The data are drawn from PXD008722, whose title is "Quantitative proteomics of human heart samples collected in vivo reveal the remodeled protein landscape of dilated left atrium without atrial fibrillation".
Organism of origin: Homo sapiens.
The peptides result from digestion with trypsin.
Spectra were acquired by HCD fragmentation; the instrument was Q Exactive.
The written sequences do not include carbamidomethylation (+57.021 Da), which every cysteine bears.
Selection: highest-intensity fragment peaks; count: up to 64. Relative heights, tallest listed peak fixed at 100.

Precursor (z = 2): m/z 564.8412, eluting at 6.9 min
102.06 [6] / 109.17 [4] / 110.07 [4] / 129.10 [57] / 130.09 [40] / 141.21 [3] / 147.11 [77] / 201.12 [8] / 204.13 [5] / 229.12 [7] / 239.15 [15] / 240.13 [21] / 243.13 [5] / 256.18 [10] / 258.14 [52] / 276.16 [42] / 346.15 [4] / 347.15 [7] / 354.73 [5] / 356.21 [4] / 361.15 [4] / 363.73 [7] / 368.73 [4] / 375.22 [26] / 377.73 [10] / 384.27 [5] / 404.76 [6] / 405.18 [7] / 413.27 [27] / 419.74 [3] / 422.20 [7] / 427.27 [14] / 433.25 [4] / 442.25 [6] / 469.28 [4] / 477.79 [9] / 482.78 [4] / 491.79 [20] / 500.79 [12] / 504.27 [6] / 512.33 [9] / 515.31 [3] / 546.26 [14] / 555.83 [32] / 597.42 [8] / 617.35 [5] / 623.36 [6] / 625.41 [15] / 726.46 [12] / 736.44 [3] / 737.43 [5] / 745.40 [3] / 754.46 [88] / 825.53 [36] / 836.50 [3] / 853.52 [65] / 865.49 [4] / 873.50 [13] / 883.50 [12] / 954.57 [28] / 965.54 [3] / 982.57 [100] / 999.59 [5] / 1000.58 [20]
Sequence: VRKQLEVEK
Assignment confidence: almost certain
Modified residues: none
Formula: C49H89N15O15
Bonds covered: 8 of 8
Protein: Myosin-6 (MYH6, P13533)
Location: 1531-1539
Taxon: Homo sapiens
Explained peaks:
102.06 [6] = immonium E / 109.17 [4] = ? / 110.07 [4] = ? / 129.10 [57] = y1-H2O / 130.09 [40] = y1-NH3 / 141.21 [3] = ? / 147.11 [77] = y1 / 201.12 [8] = internal EV-CO / 204.13 [5] = ? / 229.12 [7] = internal EV / 239.15 [15] = b2-NH3 / 240.13 [21] = ? / 243.13 [5] = internal LE / 256.18 [10] = b2 / 258.14 [52] = y2-H2O / 276.16 [42] = y2 / 346.15 [4] = ? / 347.15 [7] = ? / 354.73 [5] = ? / 356.21 [4] = ? / 361.15 [4] = ? / 363.73 [7] = ? / 368.73 [4] = b6-H2O++ / 375.22 [26] = y3 / 377.73 [10] = b6++ / 384.27 [5] = b3 / 404.76 [6] = ? / 405.18 [7] = ? / 413.27 [27] = ? / 419.74 [3] = ? / 422.20 [7] = ? / 427.27 [14] = b7++ / 433.25 [4] = ? / 442.25 [6] = ? / 469.28 [4] = ? / 477.79 [9] = ? / 482.78 [4] = b8-H2O++ / 491.79 [20] = b8++ / 500.79 [12] = ? / 504.27 [6] = y4 / 512.33 [9] = b4 / 515.31 [3] = y8++ / 546.26 [14] = ? / 555.83 [32] = prec-H2O++ / 597.42 [8] = a5 / 617.35 [5] = y5 / 623.36 [6] = ? / 625.41 [15] = b5 / 726.46 [12] = a6 / 736.44 [3] = b6-H2O / 737.43 [5] = b6-NH3 / 745.40 [3] = y6 / 754.46 [88] = b6 / 825.53 [36] = a7 / 836.50 [3] = b7-NH3 / 853.52 [65] = b7 / 865.49 [4] = ? / 873.50 [13] = y7 / 883.50 [12] = ? / 954.57 [28] = a8 / 965.54 [3] = b8-NH3 / 982.57 [100] = b8 / 999.59 [5] = ? / 1000.58 [20] = ?